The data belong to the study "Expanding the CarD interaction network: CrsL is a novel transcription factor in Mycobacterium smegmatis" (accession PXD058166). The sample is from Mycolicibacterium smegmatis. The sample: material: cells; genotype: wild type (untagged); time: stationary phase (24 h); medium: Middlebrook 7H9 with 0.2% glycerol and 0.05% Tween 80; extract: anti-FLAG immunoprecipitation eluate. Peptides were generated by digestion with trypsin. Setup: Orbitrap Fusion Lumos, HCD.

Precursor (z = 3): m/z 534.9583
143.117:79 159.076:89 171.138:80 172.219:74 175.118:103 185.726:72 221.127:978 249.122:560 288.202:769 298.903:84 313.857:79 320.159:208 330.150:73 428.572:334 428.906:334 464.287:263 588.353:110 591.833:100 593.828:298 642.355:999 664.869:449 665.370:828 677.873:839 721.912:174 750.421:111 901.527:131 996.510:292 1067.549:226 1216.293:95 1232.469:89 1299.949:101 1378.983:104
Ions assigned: 175.12 [y_1 +R], 288.20 [y_2 +L], 464.29 [y_8^2+], 593.83 [y_11^2+ +GSD], 642.36 [y_12^2+ +P], 428.57 [y_12^3+], 677.87 [y_13^2+ +A], 249.12 [b_2 +TF], 320.16 [b_3 +A], 221.13 [a_2], 428.91 [y_12^3+ 13C]
Plausible peptides: {"TFAPGSDVVIGRDLR": "fairly high, 90%"}
Elemental formula: C70H115N21O22
Bonds covered: 6 of 14
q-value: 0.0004
Measured neutral mass: 1601.853 Da